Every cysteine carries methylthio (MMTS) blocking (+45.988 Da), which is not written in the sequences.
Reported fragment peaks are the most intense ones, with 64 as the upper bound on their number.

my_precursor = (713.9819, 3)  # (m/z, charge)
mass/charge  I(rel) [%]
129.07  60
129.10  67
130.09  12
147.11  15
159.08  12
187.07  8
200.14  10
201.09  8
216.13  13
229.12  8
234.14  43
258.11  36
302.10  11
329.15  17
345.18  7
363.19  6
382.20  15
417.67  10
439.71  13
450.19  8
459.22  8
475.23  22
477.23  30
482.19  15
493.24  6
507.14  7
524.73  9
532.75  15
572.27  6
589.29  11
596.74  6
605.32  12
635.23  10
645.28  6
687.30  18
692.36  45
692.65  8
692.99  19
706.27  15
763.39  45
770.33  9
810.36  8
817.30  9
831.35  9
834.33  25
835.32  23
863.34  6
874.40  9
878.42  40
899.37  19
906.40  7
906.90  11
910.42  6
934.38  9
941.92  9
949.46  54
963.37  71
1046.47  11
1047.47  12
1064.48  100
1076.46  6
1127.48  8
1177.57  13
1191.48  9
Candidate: GAEAKDDM(+15.99)EIDADASKNESK
Chance of being right: 99%
Competing matches: none found
Modified residues: oxidation on M8
Formula: C84H138N24O39S
Monoisotopic mass: 2138.9274 Da
Bond coverage: 17 of 19
Observed mass: 2138.924 Da
Residues whose order the peaks leave open: G1-A2, K5-D6
Peak identities: 129.07 (b2) | 129.10 (y1-H2O) | 130.09 (y1-NH3) | 147.11 (y1) | 159.08 (int(AS)) | 187.07 (int(DA)) | 200.14 (int(AK)) | 201.09 (int(AE)) | 216.13 (y2-H2O) | 229.12 (int(ID)) | 234.14 (y2) | 258.11 (b3) | 302.10 (int(DAD)) | 329.15 (b4) | 345.18 (y3-H2O) | 363.19 (y3) | 382.20 (y7^2+) | 417.67 (b8^2+) | 439.71 (y8^2+) | 459.22 (y4-H2O) | 475.23 (y9^2+) | 477.23 (y4) | 482.19 (b9^2+) | 507.14 (int(DDM(+15.99)E)) | 532.75 (y10^2+) | 572.27 (b6) | 589.29 (y11^2+) | 605.32 (y5) | 687.30 (b7) | 692.36 (y6) | 692.65 (p-CH4SO^3+) | 692.99 (p-CH4SO^3+ M+1) | 763.39 (y7) | 770.33 (b8-CH4SO) | 817.30 (b8-NH3) | 834.33 (b8) | 874.40 (y16-CH4SO^2+) | 878.42 (y8) | 899.37 (b9-CH4SO) | 906.40 (y16^2+) | 906.90 (y16^2+ M+1) | 941.92 (y17^2+) | 949.46 (y9) | 963.37 (b9) | 1046.47 (y10-H2O) | 1047.47 (y10-NH3) | 1064.48 (y10) | 1076.46 (b10) | 1127.48 (b11-CH4SO) | 1177.57 (y11) | 1191.48 (b11)

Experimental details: The biological material was derived from Marchantia polymorpha. Protease used: trypsin. Setup: Orbitrap Exploris 480, HCD.